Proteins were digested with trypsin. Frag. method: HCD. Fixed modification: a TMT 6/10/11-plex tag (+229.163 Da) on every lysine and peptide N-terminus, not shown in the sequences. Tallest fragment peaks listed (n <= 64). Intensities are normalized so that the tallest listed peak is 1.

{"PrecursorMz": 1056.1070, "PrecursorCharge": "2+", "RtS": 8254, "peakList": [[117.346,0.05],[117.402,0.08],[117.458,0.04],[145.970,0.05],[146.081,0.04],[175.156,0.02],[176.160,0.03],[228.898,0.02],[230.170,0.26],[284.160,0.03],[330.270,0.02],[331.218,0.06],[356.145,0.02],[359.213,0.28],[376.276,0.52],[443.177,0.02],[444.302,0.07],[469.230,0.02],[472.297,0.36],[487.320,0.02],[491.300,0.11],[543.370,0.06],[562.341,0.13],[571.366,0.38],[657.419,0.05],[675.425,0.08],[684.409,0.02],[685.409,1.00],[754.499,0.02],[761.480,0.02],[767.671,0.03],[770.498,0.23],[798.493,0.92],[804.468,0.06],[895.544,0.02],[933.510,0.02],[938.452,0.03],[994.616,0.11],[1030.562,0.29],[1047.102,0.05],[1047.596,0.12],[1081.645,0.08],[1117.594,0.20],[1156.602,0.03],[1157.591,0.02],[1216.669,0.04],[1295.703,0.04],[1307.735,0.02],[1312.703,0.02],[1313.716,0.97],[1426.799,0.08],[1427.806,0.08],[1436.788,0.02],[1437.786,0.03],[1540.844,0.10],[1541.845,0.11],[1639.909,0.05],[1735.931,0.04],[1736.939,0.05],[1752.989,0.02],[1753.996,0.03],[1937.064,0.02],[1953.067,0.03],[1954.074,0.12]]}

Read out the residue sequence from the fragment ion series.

The precursor has m/z 1056.1070 and charge 2+, which gives a neutral mass of 2110.199 Da.

Reading the y ions from the C-terminus, with water plus a proton (19.018) as the start:
y1 376.276: +357.258 = K(+229.16)
y2 491.300: +115.024 = D
y3 562.341: +71.041 = A
y4 675.425: +113.084 = L/I
y5 804.468: +129.043 = E
y6 933.510: +129.042 = E
y7 1030.562: +97.052 = P
y8 1117.594: +87.032 = S
y9 1216.669: +99.075 = V
y10 1313.716: +97.047 = P
y11 1426.799: +113.083 = L/I
y12 1540.844: +114.045 = N
y13 1639.909: +99.065 = V
y14 1752.989: +113.080 = L/I
How far from the last y ion to MH+? 358.22 = E with the terminal +229.16

b series from the N-terminal end, starting value H+ (1.007):
b1 359.213: +358.206 = E with the terminal +229.16
b2 472.297: +113.084 = L/I
b3 571.366: +99.069 = V
b4 685.409: +114.043 = N
b5 798.493: +113.084 = L/I
b6 895.544: +97.051 = P
b7 994.616: +99.072 = V
b8 1081.645: +87.029 = S
b10 1307.735: +226.090 = a gap consistent with E + P
b11 1436.788: +129.053 = E
b? 1735.931: +299.143 = a gap, left open
Interval from the last b ion to the full peptide (MH+ less H2O): 357.27 = K(+229.16)

With a calculated mass of 2110.193 Da, ELVNIPVSPEELADK is the matched peptide. The ladders do not distinguish L from I.

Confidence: 0.99
Matched peaks:
y1	376.28
y2	491.30
y3	562.34
y4	675.43
y5	804.47
y6	933.51
y7	1030.56
y8	1117.59
y9	1216.67
y10	1313.72
y11	1426.80
y12	1540.84
y13	1639.91
y14	1752.99
b1	359.21
b2	472.30
b3	571.37
b4	685.41
b5	798.49
b6	895.54
b7	994.62
b8	1081.65
b10	1307.74
b11	1436.79
b14	1735.93
y4-H2O	657.42
y10-H2O	1295.70
a1	331.22
a2	444.30
a3	543.37
a5	770.50
parent-H2O²⁺	1047.10
parent-NH3²⁺	1047.60
internal PVS	284.16
internal PEE	356.15
internal SPEE	443.18
internal PEEL	469.23
cleaved tag	230.17
y11 isotope	1427.81
b11 isotope	1437.79
y12 isotope	1541.85
b14 isotope	1736.94
y14 isotope	1754.00